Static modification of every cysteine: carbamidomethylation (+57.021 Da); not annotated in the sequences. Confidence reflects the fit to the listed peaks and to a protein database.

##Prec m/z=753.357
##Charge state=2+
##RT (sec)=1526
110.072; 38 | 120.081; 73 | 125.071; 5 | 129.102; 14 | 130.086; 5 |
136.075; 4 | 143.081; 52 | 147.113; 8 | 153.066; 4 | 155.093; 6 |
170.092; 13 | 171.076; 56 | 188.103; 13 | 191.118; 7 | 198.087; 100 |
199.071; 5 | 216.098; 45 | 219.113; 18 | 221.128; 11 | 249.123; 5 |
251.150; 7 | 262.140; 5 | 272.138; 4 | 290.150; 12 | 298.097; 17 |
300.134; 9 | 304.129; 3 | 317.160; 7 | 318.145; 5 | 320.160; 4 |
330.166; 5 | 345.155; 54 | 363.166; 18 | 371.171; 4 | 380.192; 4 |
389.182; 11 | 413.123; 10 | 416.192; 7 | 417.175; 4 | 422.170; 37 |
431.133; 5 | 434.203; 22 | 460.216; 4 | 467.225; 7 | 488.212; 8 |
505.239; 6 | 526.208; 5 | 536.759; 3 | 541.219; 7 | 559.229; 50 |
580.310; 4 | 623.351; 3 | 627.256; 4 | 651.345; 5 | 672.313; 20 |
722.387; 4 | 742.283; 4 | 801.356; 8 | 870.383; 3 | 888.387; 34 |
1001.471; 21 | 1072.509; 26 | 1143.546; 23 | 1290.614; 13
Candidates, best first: {"GTFQALSELHCDK": 0.75}
Labelled peaks: 147.113 y1 | 262.140 y2 | 422.170 y3 | 559.229 y4 | 672.313 y5 | 801.356 y6 | 888.387 y7 | 1001.471 y8 | 1072.509 y9 | 536.759 y9(2+) | 434.203 b4 | 505.239 b5 | 129.102 y1-18 | 130.086 y1-17 | 541.219 y4-18 | 870.383 y7-18 | 416.192 b4-18 | 417.175 b4-17 | 488.212 b5-17 | 330.166 internal-LSE | 380.192 internal-ELH | 413.123 internal-HCD | 467.225 internal-SELH | 526.208 internal-LHCD | 110.072 immonium H | 120.081 immonium F

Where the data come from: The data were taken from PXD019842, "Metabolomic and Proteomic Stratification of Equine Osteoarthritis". The sample analysed here came from Equus caballus. Experimental condition: material: synovial fluid; extract: ProteoMiner depleted. The digesting enzyme was trypsin. Recorded on Q Exactive.